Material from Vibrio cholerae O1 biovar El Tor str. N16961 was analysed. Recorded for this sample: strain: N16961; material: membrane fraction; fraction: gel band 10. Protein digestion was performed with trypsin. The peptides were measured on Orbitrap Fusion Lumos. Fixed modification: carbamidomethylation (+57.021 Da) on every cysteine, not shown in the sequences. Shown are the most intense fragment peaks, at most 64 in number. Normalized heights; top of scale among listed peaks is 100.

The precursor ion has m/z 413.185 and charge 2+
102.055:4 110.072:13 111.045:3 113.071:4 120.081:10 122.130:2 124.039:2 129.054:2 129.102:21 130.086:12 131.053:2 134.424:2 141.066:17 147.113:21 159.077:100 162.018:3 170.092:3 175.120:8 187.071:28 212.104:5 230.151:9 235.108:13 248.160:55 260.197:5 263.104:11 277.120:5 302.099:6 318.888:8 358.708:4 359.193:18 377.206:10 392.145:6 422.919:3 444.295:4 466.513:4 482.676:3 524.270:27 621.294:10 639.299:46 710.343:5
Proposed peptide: DADFETK (prob. 99%)
Modified residues: none
Calculated monoisotopic mass: 824.3552 Da
Intensity explained: 81%
Bonds covered: 6 of 6
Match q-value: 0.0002
Observed mass: 824.355 Da
Order not fixed by the main ion series: none
Labelled peaks: a2+ (159.077) | y2+ (248.160) | y5+ (639.299) | b2+ (187.071) | y4+ (524.270) | y1+ (147.113) | y1-H2O+ (129.102) | y3-H2O+ (359.193) | int DF-CO (235.108) | y1-NH3+ (130.086) | int DF (263.104) | immonium F (120.081) | y3+ (377.206) | y5-H2O+ (621.294) | y2-H2O+ (230.151) | b3+ (302.099) | int DFE (392.145) | y6+ (710.343) | int FE (277.120) | immonium E (102.055)